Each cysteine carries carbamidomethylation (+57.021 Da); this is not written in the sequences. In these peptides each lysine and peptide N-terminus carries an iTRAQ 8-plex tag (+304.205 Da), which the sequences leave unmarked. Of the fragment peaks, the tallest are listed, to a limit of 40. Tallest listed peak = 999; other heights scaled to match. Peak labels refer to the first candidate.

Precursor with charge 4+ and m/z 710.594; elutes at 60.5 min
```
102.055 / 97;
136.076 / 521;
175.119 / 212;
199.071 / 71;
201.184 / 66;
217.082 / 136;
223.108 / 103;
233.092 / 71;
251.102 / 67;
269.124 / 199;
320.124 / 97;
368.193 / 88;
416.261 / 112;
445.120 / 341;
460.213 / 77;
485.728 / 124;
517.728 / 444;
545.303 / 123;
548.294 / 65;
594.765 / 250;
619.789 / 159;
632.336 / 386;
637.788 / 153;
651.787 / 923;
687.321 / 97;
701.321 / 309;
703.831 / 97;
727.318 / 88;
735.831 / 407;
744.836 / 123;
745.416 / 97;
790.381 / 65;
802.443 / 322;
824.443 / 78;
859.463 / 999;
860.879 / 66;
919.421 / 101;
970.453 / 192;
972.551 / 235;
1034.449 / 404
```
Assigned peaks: 175.12 y1; 416.26 y3; 545.30 y4; 632.34 y5; 745.42 y6; 802.44 y7; 859.46 y8; 972.55 y9; 790.38 b4; 919.42 b5; 460.21 b5++; 1034.45 b6; 517.73 b6++; 594.77 b8++; 651.79 b9++; 701.32 b10++; 744.84 b11++; 970.45 b6-CH4SO; 735.83 b11-H2O++; 860.88 b13-H2O++; 199.07 internal SE-H2O; 217.08 internal SE; 223.11 internal SY-CO; 233.09 internal SY-H2O; 251.10 internal SY; 269.12 internal PGN; 368.19 internal PGNV; 102.06 immonium E; 136.08 immonium Y
Possible peptides: {"NM(ox)SHEDPGNVSYSEIGGLSEQIR": "90%", "NMSH(ox)EDPGNVSYSEIGGLSEQIR": "5%"}
These differ only in where the modification sits.
PTMs: oxidation on M2; Elemental formula: C111[13C]7H187N34[15N]O44S; Monoisotopic mass: 2838.3397 Da; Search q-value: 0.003; Source protein: 26S proteasome regulatory subunit 10B (Psmc6, A6KDZ6); Location: 135-157

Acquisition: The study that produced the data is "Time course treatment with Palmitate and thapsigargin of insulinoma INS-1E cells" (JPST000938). Origin (species): Rattus rattus. The sample: material: INS-1E insulinoma cells; strain: INS-1E. enzyme=trypsin. Acquisition: HCD on LTQ Orbitrap Velos.